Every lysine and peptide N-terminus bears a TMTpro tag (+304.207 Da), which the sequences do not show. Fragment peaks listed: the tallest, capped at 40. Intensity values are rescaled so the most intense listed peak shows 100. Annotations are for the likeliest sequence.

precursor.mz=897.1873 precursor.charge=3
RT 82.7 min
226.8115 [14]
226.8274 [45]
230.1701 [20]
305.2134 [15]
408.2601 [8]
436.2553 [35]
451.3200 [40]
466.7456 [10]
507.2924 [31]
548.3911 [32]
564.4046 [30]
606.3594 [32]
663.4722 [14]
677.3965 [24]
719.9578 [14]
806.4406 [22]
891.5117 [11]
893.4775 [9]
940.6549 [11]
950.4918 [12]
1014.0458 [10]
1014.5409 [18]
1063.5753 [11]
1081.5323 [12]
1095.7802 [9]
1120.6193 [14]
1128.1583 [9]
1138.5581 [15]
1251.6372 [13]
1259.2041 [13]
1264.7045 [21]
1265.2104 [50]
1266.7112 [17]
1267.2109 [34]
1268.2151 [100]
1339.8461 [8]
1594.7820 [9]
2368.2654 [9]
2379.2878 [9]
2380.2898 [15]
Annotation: y1 at 451.3200; y2 at 564.4046; y3 at 663.4722; y4 at 1095.7802; y4++ at 548.3911; y6 at 1339.8461; y7++ at 719.9578; b1 at 436.2553; b2 at 507.2924; b3 at 606.3594; b4 at 677.3965; b5 at 806.4406; b6 at 893.4775; b7 at 950.4918; b8 at 1081.5323; b9 at 1138.5581; b10 at 1251.6372; b13 at 1594.7820; b14++ at 1014.0458; b15++ at 1063.5753; a1 at 408.2601; precursor-NH3+++ at 891.5117; cleaved tag at 305.2134; b14++ iso1 at 1014.5409
Candidate: MAVAESGMGIVEDKVIK
Est. probability: 99%
Modified residues: only the fixed ones
Calculated monoisotopic mass: 2688.5376 Da
Precursor mass error: +0.9 ppm
Share of listed intensity explained: 53%
Bonds covered: 15 of 16
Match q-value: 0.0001

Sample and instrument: Enzymatic digestion was performed using trypsin. Data acquired on Orbitrap Fusion Lumos.